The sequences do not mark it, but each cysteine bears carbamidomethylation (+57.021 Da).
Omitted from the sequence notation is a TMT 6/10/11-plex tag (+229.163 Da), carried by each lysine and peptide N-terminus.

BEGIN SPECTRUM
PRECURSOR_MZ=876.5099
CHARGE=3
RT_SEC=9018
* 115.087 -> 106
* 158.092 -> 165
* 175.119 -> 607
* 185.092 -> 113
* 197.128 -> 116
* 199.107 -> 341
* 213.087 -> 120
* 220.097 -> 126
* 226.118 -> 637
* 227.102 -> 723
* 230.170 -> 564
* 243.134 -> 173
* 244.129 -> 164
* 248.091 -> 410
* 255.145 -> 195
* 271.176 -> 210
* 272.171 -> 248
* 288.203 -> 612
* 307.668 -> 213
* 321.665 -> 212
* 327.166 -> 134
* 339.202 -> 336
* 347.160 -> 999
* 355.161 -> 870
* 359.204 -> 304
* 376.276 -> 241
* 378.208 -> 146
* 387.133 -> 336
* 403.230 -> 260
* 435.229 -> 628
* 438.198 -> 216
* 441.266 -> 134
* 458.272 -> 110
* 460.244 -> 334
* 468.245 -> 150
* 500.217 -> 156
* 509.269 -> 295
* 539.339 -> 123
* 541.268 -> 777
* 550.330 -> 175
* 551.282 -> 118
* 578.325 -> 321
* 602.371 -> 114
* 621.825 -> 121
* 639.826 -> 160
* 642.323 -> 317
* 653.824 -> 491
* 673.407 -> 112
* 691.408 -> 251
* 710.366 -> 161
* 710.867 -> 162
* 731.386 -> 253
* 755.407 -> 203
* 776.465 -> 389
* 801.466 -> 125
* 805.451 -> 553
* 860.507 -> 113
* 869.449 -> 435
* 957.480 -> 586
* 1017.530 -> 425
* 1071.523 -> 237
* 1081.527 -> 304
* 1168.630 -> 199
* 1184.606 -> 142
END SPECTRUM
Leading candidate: FGVVLDEIKPSSAPELQAIR, 60%; alternatively LNVSTGLSKKNFTDM(ox)LR, 10%
More than one sequence is compatible with the scan.
Observed mass: 2626.508 Da
Assigned peaks (top candidate):
| m/z | ion |
|---|---|
| 175.12 | y1 |
| 288.20 | y2 |
| 1168.63 | y11 |
| 860.51 | b6 |
| 158.09 | y1-NH3 |
| 271.18 | y2-NH3 |
| 230.17 | cleaved tag |
Another precursor seems to contribute: M(ox)QHLNPDPQLIPEQITTDINPECLVSPR (4+), giving y2 272.17, y3 359.20, y4 458.27, b3 642.32, y6 731.39, b4 755.41, b5 869.45, y8 957.48, y9 1071.52, b7 1081.53, y10 1184.61

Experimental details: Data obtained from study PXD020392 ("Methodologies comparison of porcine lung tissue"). organism=Sus scrofa domesticus. Peptides were produced with trypsin as the protease. Instrument: Orbitrap Fusion Lumos (fragmentation by HCD).